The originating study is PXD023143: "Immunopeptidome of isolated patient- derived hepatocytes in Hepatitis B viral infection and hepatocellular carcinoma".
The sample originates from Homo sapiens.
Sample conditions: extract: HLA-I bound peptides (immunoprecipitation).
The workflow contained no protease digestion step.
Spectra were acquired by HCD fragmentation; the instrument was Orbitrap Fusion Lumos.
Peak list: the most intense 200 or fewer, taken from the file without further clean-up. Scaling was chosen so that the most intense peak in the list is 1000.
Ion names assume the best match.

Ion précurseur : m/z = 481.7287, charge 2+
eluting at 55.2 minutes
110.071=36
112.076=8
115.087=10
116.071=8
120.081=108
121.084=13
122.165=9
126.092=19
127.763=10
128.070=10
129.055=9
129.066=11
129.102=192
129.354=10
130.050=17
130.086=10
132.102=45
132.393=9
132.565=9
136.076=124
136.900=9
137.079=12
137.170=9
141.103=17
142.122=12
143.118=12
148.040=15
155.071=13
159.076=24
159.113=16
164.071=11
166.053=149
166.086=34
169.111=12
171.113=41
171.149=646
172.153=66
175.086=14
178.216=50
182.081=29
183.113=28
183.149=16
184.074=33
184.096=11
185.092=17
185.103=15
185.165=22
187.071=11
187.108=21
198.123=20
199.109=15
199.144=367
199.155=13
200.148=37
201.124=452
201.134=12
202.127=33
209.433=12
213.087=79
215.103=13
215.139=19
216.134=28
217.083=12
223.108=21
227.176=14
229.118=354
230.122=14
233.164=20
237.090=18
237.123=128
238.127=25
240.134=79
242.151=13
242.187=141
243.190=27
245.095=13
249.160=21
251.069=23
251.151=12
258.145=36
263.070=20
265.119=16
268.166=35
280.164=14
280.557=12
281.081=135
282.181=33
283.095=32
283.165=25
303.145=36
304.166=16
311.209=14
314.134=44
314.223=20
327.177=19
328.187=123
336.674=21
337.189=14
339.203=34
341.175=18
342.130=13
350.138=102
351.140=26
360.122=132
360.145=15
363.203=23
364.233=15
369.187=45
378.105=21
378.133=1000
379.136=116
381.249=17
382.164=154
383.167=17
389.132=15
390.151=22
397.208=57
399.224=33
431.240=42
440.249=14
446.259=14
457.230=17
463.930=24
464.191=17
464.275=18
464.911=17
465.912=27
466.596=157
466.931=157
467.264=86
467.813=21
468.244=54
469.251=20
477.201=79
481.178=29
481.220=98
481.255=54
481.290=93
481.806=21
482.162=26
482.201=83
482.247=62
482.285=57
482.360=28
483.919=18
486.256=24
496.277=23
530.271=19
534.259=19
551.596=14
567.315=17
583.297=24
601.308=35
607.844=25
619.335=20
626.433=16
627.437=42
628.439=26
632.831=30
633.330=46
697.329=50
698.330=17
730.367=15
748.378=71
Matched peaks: [(166.053, "y1"), (281.081, "y2"), (378.133, "y3"), (477.201, "y4"), (229.118, "b2"), (328.187, "b3"), (399.224, "b4"), (486.256, "b5"), (217.083, "y2-CH4SO"), (263.070, "y2-H2O"), (314.134, "y3-CH4SO"), (360.122, "y3-H2O"), (468.244, "b5-H2O"), (567.315, "b6-H2O"), (201.124, "a2"), (240.134, "internal VAS-H2O"), (258.145, "internal VAS"), (202.127, "a2 iso1"), (230.122, "b2 iso1"), (379.136, "y3 iso1"), (469.251, "b5-H2O iso1")]
Assignment: DLVASVPDM[+15.9949] [secure]
Precursor mass error: +0.2 ppm; Intensity explained: 35%; Backbone bonds with an ion: 7 of 8; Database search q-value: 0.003; Source protein: Dr1-associated corepressor (DRAP1, Q14919); Organism: Homo sapiens; Residues whose order the peaks leave open: D1-L2
Probable co-eluting peptide: SKFAGGLHF, 2+, precursor 482.26. Ions: y1 166.086, b2 216.134, y2 303.145, b3 363.203, y5 530.271, y6 601.308, y7 748.378